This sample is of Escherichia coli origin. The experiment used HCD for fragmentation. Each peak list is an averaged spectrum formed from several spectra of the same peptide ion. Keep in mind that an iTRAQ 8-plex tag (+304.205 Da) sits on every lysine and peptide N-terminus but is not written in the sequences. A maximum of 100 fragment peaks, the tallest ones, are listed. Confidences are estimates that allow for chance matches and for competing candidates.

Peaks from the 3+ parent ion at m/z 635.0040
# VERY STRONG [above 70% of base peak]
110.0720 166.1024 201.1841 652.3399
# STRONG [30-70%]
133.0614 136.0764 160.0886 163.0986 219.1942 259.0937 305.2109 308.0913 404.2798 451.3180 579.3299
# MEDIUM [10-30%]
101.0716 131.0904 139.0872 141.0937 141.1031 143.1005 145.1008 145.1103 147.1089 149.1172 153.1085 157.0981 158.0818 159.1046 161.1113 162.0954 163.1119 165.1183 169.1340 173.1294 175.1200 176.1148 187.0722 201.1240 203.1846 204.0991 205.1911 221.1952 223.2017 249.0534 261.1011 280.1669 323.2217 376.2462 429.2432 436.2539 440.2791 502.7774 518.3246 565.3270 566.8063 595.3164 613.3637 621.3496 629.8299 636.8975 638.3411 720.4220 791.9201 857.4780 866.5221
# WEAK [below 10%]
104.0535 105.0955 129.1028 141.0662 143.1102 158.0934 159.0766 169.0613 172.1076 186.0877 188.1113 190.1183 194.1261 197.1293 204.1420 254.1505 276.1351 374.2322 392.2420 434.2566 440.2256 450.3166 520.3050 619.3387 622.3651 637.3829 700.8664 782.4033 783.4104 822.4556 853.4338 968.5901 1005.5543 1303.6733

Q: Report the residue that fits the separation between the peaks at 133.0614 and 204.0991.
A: Spacing 71.0377 -> alanine (A), residue mass 71.0371.

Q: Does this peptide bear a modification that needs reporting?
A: None to report.

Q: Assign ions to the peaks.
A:
101.0716 Imm-Q
110.0720 Imm-H
133.0614 y1
186.0877 y2-H2O
187.0722 y2-NH3
204.0991 y2
305.2109 cleaved tag
392.2420 b1
429.2432 b5++
502.7774 b6++
520.3050 b2
566.8063 b7++
595.3164 b8++
621.3496 b3
652.3399 b9++
700.8664 b10++
720.4220 b4
791.9201 b12-H2O++
857.4780 b5
1303.6733 b9

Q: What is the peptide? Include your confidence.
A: SQTVHFQGNPVTVAN, very high